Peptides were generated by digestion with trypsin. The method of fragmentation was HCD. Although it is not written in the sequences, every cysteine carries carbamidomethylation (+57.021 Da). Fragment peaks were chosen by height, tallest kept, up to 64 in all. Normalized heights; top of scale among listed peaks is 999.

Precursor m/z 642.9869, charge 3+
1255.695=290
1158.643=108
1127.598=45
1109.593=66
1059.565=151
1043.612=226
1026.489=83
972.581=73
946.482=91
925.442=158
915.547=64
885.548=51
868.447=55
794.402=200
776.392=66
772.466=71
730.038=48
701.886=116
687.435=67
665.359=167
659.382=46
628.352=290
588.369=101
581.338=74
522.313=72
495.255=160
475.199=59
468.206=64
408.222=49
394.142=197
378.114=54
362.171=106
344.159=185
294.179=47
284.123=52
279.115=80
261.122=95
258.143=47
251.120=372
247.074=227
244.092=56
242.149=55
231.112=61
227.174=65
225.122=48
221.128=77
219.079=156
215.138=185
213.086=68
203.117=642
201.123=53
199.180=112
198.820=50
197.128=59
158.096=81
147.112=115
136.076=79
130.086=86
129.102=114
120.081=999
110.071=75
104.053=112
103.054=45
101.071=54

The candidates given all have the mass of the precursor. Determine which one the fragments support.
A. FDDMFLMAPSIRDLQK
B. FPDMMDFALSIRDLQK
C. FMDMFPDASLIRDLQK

Choice C, FMDMFPDASLIRDLQK. The counts of b and y ions that match are 4 for A, 6 for B and 13 for C.

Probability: 99%
What each peak is: 147.11: y1 | 659.38: y5 | 772.47: y6 | 885.55: y7 | 972.58: y8 | 1043.61: y9 | 522.31: y9(2+) | 1158.64: y10 | 1255.70: y11 | 628.35: y11(2+) | 701.89: y12(2+) | 279.12: b2 | 394.14: b3 | 129.10: y1-H2O | 130.09: y1-NH3 | 258.14: y2-NH3 | 251.12: a2 | 199.18: int LI-CO | 201.12: int SL | 213.09: int PD | 219.08: int MD-CO | 227.17: int LI | 242.15: int LQ | 247.07: int MD | 284.12: int PDA | 378.11: int MDM | 101.07: immonium Q | 104.05: immonium M | 120.08: immonium F